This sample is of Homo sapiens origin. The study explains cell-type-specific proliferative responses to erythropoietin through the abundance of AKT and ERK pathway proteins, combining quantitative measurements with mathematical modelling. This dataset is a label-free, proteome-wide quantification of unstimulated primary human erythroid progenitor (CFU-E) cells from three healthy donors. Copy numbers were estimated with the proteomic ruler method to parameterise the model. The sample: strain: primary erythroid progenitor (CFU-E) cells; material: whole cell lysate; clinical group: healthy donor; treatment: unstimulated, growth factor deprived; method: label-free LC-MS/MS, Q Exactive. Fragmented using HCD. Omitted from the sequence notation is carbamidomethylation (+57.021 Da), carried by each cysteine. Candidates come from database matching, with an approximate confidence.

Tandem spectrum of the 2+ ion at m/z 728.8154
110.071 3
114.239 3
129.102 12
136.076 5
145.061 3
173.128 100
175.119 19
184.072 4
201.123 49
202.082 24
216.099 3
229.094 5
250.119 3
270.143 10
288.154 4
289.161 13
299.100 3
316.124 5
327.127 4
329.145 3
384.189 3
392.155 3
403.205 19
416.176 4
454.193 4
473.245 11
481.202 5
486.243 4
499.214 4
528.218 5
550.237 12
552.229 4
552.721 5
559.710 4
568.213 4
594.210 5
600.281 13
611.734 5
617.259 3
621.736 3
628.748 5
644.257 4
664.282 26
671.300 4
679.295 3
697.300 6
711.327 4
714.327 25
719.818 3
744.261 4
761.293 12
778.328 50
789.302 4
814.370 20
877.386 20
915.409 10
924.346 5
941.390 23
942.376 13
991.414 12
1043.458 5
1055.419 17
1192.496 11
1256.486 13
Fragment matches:
y1 +R 175.12
y2 +N 289.16
y3 +N 403.21
y4 +M[+15.9949] 550.24
y5 +N 664.28
y6 +N 778.33
y7 +Y 941.39
y8 +N 1055.42
y8++ 528.22
y10 +SN 1256.49
y10++ 628.75
b2 +SL 201.12
b3 +S 288.15
b6 +NNY 679.30
y4-CH4SO 486.24
y5-CH4SO 600.28
y6-CH4SO 714.33
y6-NH3 761.29
y7-CH4SO 877.39
y7-NH3 924.35
b3-H2O 270.14
b4-H2O 384.19
b5-NH3 499.21
a2 173.13
precursor-H2O++ 719.82
internal SN-H2O 184.07
internal SN 202.08
internal NN 229.09
internal SNN 316.12
internal NNY 392.16
Imm-Y 136.08
Hits:
1) SLSNNYNNM[+15.9949]NNR (0.99)
Modifications: oxidation on M9; Theoretical neutral mass: 1455.6161 Da; Error: +0.1 ppm; Explained intensity: 72%; Organism: Homo sapiens